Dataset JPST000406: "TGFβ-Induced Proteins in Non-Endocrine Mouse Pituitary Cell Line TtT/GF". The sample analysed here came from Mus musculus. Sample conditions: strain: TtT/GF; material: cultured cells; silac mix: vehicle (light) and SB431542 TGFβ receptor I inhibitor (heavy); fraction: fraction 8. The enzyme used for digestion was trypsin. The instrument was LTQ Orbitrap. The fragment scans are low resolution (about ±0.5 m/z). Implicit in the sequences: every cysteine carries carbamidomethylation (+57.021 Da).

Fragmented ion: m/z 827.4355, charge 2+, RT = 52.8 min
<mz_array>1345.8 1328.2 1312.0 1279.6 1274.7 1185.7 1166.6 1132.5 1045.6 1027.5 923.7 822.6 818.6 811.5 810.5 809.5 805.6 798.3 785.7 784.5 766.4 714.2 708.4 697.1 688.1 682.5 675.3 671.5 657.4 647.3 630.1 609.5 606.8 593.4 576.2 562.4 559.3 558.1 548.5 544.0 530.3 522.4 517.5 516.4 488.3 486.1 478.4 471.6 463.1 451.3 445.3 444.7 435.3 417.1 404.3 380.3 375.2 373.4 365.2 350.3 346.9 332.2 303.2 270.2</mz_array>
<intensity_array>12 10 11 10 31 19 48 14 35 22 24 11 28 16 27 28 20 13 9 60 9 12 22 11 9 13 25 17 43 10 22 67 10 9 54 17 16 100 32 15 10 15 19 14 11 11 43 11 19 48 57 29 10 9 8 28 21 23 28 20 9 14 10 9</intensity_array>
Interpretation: TCIIPEAFLVFTSR (90%)
Modified residues: only the fixed ones
Elemental formula: C76H120N18O21S
Theoretical neutral mass: 1652.8596 Da
Precursor mass error: -1.9 ppm
Intensity explained: 19%
Organism: Mus musculus
Measured neutral mass: 1652.856 Da
Assignments:
* 375.2 = b3
* 435.3 = y7²⁺
* 488.3 = b4
* 609.5 = y5
* 697.1 = y12²⁺
* 714.2 = b6
* 818.6 = prec-H2O²⁺
* 1027.5 = b9-H2O
* 1045.6 = b9
* 1166.6 = y10
* 1279.6 = y11